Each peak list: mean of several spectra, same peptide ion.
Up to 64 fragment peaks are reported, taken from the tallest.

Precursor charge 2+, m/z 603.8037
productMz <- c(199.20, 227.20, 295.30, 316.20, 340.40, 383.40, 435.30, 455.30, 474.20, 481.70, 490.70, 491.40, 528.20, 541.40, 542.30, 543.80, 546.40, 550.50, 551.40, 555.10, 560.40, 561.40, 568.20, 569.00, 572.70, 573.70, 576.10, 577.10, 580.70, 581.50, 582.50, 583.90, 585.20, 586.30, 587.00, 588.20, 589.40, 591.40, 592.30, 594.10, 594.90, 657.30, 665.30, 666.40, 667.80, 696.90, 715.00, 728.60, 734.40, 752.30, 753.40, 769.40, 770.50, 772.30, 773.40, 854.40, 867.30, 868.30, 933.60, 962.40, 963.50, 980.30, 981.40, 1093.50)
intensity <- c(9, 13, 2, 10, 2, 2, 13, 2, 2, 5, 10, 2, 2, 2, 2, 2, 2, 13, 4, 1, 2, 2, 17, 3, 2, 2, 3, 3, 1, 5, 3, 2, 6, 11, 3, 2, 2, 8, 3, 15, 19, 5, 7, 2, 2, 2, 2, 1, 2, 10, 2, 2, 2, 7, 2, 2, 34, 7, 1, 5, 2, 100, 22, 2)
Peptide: IIIDSDDPYR [0.99]
Mods: none; Chemical formula: C53H83N13O19; Calculated monoisotopic mass: 1205.5928 Da; Bonds covered: 6 of 9; Residues whose order the peaks leave open: P8-R10
Assignments:
| m/z | ion |
|---|---|
| 435.30 | y3 |
| 665.30 | y5 |
| 752.30 | y6 |
| 867.30 | y7 |
| 980.30 | y8 |
| 490.70 | y8^2 |
| 227.20 | b2 |
| 455.30 | b4 |
| 657.30 | b6 |
| 772.30 | b7 |
| 962.40 | y8-H2O |
| 481.70 | y8-H2O^2 |
| 199.20 | a2 |
| 594.90 | precursor-H2O^2 |
| 666.40 | y5 M+1 |
| 753.40 | y6 M+1 |
| 773.40 | b7 M+1 |
| 868.30 | y7 M+1 |
| 963.50 | y8-H2O M+1 |
| 981.40 | y8 M+1 |

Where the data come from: The sample derives from Schizosaccharomyces pombe. The experiment used CID for fragmentation. Fragment tolerance: 0.5 m/z.